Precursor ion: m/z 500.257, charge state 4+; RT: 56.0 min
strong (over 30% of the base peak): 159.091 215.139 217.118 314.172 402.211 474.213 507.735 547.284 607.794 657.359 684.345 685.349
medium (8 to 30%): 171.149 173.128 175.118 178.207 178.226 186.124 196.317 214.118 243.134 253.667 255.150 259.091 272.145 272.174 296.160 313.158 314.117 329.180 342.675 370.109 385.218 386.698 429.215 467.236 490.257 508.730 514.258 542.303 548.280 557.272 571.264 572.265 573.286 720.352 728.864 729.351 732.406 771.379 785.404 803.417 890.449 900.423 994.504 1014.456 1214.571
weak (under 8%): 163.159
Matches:
1. NLEWLKTVNESHGSVER: very high
Formula: C86H136N26O29
Monoisotopic mass: 1996.9967 Da
Intensity explained: 32%
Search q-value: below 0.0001
From protein: E3 ubiquitin-protein ligase RNF213 (RNF213, Q63HN8)
Residues: 1515-1531
Species: Homo sapiens
Annotation: 175.118 -> y1 +R, 490.257 -> y4 +SVE, 547.284 -> y5 +G, 684.345 -> y6 +H, 342.675 -> y6²⁺, 771.379 -> y7 +S, 900.423 -> y8 +E, 1014.456 -> y9 +N, 507.735 -> y9²⁺, 557.272 -> y10²⁺ +V, 1214.571 -> y11 +T, 607.794 -> y11²⁺, 385.218 -> y3-H2O, 329.180 -> a3, 429.215 -> internal LEW, 159.091 -> imm(W)

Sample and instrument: The specimen is from Homo sapiens. HEK293T lysates trypsin-digested; K-ε-GG ubiquitin remnant peptides enriched (PTMScan kit); EASY-nLC 1200 C18 120-min gradient; Orbitrap Fusion Lumos DDA, HCD 30%. The peptides come from proteins digested with trypsin. MS/MS on Orbitrap Fusion Lumos, fragmentation by HCD.